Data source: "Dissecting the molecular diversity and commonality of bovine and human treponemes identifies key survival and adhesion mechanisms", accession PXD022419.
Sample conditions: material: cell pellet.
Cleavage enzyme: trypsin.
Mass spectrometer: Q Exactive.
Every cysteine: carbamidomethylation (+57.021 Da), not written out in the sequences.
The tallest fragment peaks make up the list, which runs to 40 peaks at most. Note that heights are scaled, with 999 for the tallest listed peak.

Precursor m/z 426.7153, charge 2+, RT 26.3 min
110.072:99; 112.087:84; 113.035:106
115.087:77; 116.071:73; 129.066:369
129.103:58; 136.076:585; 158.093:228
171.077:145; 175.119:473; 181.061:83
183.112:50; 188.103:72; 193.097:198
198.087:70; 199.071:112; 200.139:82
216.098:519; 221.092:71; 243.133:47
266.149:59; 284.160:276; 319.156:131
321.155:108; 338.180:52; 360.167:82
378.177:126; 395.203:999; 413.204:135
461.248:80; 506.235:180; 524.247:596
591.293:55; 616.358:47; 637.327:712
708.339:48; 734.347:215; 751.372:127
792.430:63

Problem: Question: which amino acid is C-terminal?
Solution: Arginine, i.e. R.

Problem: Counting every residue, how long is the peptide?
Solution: The peptide has 7 residues.

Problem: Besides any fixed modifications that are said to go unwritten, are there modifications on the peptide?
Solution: The answer is no.

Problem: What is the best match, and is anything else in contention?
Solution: TNLEGYR (prob. 0.99)

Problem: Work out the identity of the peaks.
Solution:
m/z 112.087: Imm-R-NH3
m/z 136.076: Imm-Y
m/z 158.093: y1-NH3+
m/z 175.119: y1+
m/z 188.103: a2+
m/z 193.097: internal GY-CO
m/z 198.087: b2-H2O+
m/z 199.071: b2-NH3+
m/z 216.098: b2+
m/z 221.092: internal GY
m/z 243.133: internal LE
m/z 321.155: y2-NH3+
m/z 338.180: y2+
m/z 378.177: y3-NH3+
m/z 395.203: y3+
m/z 506.235: y4-H2O+
m/z 524.247: y4+
m/z 637.327: y5+
m/z 734.347: y6-NH3+
m/z 751.372: y6+

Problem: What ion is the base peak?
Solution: The m/z 395.203 peak is y3+, meaning the last 3 residues (GYR), charge 1+.

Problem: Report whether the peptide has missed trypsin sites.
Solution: None.

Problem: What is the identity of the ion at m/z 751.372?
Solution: The peak at m/z 751.372 is y6+: the last 6 residues (NLEGYR), charge 1+.

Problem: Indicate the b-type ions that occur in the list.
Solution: b2.